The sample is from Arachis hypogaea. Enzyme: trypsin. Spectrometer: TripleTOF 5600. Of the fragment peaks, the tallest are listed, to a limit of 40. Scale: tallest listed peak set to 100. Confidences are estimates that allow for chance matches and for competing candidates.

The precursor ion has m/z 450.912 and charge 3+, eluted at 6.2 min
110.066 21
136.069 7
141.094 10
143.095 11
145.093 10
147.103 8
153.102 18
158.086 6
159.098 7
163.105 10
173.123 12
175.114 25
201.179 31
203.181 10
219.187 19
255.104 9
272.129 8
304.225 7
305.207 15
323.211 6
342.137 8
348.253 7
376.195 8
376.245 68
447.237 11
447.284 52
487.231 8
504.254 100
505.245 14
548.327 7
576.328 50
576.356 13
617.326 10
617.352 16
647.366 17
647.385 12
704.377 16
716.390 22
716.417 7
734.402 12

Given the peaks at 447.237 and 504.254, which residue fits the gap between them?
Measured gap 57.017 versus residue mass 57.021: a match to glycine (G).

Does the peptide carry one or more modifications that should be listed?
Yes. The peptide carries the following: an iTRAQ 8-plex tag on the N-terminus.

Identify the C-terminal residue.
Arginine, R.

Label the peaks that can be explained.
a1 348.253 | y3 376.195 | b1 376.245 | y4 447.237 | b2 447.284 | y5-NH3 487.231 | y5 504.254 | a3 548.327 | b3 576.328 | y6 617.326 | b4 647.366 | y7 704.377 | b5-H2O 716.390 | b5 734.402

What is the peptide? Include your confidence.
[+304.2054]-AAEASLGASNR, probability 0.99

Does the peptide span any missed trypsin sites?
There are none.